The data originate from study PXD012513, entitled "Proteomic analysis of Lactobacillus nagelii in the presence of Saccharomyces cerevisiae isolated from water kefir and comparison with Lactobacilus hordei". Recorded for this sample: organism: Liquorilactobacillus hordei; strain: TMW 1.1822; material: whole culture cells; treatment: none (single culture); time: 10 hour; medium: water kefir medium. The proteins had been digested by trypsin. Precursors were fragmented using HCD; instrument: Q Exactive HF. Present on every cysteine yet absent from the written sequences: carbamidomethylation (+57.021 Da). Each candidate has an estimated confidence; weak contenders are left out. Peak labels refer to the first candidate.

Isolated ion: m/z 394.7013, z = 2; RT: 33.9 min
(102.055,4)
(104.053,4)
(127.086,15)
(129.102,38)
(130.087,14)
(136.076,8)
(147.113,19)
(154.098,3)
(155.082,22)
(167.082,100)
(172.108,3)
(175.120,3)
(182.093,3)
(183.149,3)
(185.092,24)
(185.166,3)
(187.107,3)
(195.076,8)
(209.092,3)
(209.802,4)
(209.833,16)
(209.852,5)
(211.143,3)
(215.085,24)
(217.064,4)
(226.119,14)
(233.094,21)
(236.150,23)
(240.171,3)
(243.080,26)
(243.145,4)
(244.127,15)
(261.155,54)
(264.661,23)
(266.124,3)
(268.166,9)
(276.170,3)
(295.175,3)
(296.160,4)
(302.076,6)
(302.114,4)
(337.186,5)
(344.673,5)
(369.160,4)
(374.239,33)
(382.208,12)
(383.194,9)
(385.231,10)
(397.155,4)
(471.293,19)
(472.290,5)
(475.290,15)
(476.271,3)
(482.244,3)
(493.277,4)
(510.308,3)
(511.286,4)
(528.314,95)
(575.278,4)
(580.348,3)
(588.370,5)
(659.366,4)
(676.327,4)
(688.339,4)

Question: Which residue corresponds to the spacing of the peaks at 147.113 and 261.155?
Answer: The gap comes to 114.042. The residue that fits is asparagine (N), residue mass 114.043.

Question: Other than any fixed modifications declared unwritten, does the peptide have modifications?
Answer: Negative.

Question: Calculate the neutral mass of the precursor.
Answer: 787.388 Da, where the mass equals 2 times (m/z − 1.00728).

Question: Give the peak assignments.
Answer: y1 at 147.113, y2 at 261.155, y3 at 374.239, y4 at 471.293, y4^2+ at 236.150, y5 at 528.314, y5^2+ at 264.661, y1-H2O at 129.102, y1-NH3 at 130.087, y2-H2O at 243.145, y2-NH3 at 244.127, y5-NH3 at 511.286, b2-H2O at 243.080, b4-H2O at 397.155, a1 at 102.055, a2 at 233.094, int(GP-CO) at 127.086, int(GP) at 155.082, int(PL-CO) at 183.149, int(PL) at 211.143, int(GPL) at 268.166, int(GPLN) at 382.208, M immonium at 104.053

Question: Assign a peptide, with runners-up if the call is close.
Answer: EMGPLNK
Match confidence: almost certain
Other candidates: none found

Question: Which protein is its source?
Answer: Uncharacterized protein (BSQ49_02550, A0A3Q8C8S8, Liquorilactobacillus hordei), residues 60 to 66.